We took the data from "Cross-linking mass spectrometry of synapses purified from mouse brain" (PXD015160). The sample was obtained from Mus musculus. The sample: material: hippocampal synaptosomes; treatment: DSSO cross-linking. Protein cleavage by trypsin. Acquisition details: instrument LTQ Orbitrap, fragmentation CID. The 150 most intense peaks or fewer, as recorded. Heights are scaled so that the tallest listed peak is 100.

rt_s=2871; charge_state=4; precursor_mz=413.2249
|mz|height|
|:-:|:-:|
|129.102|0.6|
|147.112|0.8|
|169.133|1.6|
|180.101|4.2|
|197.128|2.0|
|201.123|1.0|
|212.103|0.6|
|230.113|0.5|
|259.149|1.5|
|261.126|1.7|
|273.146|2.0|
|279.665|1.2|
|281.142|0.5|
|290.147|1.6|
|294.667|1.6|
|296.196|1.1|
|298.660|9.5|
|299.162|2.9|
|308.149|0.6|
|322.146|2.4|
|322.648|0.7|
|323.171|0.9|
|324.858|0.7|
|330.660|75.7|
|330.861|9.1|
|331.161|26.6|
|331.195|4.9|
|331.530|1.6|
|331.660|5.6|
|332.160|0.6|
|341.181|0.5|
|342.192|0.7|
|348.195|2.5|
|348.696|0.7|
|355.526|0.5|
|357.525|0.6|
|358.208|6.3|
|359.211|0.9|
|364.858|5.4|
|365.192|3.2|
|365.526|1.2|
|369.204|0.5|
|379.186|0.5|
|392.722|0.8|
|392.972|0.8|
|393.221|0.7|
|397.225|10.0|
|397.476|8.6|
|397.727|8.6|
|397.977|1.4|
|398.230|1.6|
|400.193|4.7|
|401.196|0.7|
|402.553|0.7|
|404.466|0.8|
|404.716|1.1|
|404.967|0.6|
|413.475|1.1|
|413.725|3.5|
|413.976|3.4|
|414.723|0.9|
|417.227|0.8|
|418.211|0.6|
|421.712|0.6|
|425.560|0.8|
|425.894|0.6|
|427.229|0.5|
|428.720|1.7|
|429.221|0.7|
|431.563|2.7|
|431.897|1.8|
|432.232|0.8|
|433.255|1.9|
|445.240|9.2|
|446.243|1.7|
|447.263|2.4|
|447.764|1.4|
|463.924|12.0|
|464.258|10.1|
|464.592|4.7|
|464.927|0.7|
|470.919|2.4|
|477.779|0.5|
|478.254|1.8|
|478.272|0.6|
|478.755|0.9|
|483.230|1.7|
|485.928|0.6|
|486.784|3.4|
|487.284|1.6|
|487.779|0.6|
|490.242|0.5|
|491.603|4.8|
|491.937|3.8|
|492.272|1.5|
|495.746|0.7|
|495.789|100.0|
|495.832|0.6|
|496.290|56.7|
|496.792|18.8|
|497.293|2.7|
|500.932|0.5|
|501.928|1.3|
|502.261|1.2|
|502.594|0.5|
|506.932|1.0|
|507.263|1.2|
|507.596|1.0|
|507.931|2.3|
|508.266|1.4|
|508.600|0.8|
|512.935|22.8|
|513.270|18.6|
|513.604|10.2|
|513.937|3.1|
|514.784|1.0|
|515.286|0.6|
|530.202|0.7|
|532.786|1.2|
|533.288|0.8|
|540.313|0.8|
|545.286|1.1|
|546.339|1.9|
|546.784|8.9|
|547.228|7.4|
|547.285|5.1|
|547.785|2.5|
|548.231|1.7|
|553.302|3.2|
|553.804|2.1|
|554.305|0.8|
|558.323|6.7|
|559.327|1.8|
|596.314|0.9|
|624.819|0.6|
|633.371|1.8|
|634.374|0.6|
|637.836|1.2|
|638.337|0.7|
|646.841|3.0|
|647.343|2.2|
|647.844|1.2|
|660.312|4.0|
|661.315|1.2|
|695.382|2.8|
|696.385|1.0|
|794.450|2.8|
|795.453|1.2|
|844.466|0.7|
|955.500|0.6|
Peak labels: 147.112 y1, 358.208 y3, 445.240 y4, 558.323 y5, 279.665 y5^2+, 695.382 y6, 348.195 y6^2+, 794.450 y7, 447.263 y8^2+, 495.789 y9^2+, 330.861 y9^3+, 553.302 y10^2+, 369.204 y10^3+, 463.924 y12^3+, 512.935 y13^3+, 261.126 b2, 417.227 b3, 545.286 b4, 273.146 b4^2+, 660.312 b5, 330.660 b5^2+, 379.186 b6^2+, 428.720 b7^2+, 955.500 b8, 478.254 b8^2+, 546.784 b9^2+, 364.858 b9^3+, 402.553 b10^3+, 646.841 b11^2+, 431.563 b11^3+, 501.928 b13^3+, 129.102 y1-H2O, 341.181 y3-NH3, 427.229 y4-H2O, 540.313 y5-H2O, 486.784 y9-H2O^2+, 197.128 b2-CH4SO, 596.314 b5-CH4SO, 322.146 b5-NH3^2+, 637.836 b11-H2O^2+, 397.225 p-CH4SO^4+, 201.123 int(LS), 212.103 int(PN), 296.196 int(PVV), 400.193 int(RQD), 433.255 int(PVVH), 546.339 int(PVVHL), 547.228 int(M[Oxidation]RQD), 633.371 int(PVVHLS), 322.648 b5-NH3^2+ iso1, 331.161 b5^2+ iso1, 331.195 y9^3+ iso1, 331.530 y9^3+ iso2, 331.660 b5^2+ iso2, 332.160 b5^2+ iso3, 348.696 y6^2+ iso1, 359.211 y3 iso1, 365.192 b9^3+ iso1, 365.526 b9^3+ iso2, 397.476 p-CH4SO^4+ iso1, 397.727 p-CH4SO^4+ iso2, 397.977 p-CH4SO^4+ iso3, 401.196 int(RQD) iso1, 429.221 b7^2+ iso1, 431.897 b11^3+ iso1, 432.232 b11^3+ iso2, 446.243 y4 iso1, 447.764 y8^2+ iso1, 464.258 y12^3+ iso1, 464.592 y12^3+ iso2, 464.927 y12^3+ iso3, 478.755 b8^2+ iso1, 487.284 y9-H2O^2+ iso1, 496.290 y9^2+ iso1, 496.792 y9^2+ iso2, 497.293 y9^2+ iso3, 502.261 b13^3+ iso1, 502.594 b13^3+ iso2, 513.270 y13^3+ iso1, 513.604 y13^3+ iso2, 513.937 y13^3+ iso3, 547.285 b9^2+ iso1, 547.785 b9^2+ iso2, 548.231 int(M[Oxidation]RQD) iso1, 553.804 y10^2+ iso1, 554.305 y10^2+ iso2, 559.327 y5 iso1, 634.374 int(PVVHLS) iso1, 638.337 b11-H2O^2+ iso1, 647.343 b11^2+ iso1, 647.844 b11^2+ iso2, 661.315 b5 iso1, 696.385 y6 iso1, 795.453 y7 iso1
Candidate: LM[Oxidation]RQDPVVHLSPNK (0.99)
Formula: C71H120N22O21S
Matched intensity: 88%
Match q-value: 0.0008
Order not shown by the fragments: P12-N13